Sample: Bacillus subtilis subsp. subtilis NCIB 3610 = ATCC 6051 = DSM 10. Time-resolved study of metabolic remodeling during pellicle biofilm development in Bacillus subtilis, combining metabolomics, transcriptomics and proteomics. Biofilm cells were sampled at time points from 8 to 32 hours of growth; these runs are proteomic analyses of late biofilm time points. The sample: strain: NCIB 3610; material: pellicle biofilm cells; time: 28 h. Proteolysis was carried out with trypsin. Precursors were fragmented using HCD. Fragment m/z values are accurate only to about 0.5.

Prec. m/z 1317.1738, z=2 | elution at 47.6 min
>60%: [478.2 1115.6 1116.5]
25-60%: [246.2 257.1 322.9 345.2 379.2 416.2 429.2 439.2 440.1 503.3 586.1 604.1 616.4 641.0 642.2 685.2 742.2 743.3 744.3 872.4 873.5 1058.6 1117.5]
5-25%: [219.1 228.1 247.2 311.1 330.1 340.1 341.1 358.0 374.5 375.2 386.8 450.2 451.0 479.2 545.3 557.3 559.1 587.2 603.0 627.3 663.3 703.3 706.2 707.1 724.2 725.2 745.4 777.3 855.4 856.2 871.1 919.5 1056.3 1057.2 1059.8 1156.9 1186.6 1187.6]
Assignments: y2 at 246.2 | y3 at 345.2 | y4 at 416.2 | y5 at 545.3 | y6 at 616.4 | y7 at 744.3 | y8 at 872.4 | y10 at 1058.6 | y11 at 1186.6 | b3 at 375.2 | b4 at 503.3 | b5 at 604.1 | b6 at 703.3 | y2-18 at 228.1 | y8-17 at 855.4 | b3-17 at 358.0 | b5-18 at 586.1 | b6-18 at 685.2 | b10-18 at 1115.6 | a2 at 219.1 | y7 13C at 745.4
Interpretation: FVQQTVGQMNSINQSVQQAEAVVK [99%]
Molecular formula: C112H185N33O38S; Bonds covered: 13 of 23; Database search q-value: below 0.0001; Organism: Bacillus subtilis; Observed mass: 2632.333 Da; Order not fixed by the main ion series: F1-Q3, G7-N13, S15-V16, V23-K24